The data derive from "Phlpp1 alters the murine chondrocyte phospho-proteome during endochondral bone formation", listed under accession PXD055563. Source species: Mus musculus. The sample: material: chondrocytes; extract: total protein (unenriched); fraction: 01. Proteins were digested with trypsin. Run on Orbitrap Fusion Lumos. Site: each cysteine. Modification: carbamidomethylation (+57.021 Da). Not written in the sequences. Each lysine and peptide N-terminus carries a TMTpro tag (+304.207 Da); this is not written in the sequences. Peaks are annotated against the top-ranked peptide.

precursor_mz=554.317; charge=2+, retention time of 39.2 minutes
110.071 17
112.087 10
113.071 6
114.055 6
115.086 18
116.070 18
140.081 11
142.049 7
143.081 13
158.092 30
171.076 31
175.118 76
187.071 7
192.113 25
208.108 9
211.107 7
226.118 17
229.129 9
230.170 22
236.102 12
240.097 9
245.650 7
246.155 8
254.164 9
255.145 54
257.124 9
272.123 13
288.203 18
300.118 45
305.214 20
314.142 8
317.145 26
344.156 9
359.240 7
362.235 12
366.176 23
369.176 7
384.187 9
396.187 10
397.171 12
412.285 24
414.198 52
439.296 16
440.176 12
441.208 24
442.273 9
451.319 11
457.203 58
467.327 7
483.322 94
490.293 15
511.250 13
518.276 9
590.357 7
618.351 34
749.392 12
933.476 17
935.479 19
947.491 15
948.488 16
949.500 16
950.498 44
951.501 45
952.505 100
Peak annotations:
y1 +R 175.118
y2 +A 246.155
y3 +L 359.240
b1 +G 362.235
b2 +Q 490.293
b3 +Q 618.351
b4 +M 749.392
y1-NH3 158.092
y2-NH3 229.129
a3 590.357
imm. R-NH3 112.087
intact tag 305.214
Proposed peptide: GQQMLAR
Probability: 0.98
Formula: C40[13C]7H83N13[15N]2O13S | Matched intensity: 18% | Source protein: Dystonin (Dst, Q91ZU6) | Species: Mus musculus | Precursor neutral mass: 1106.619 Da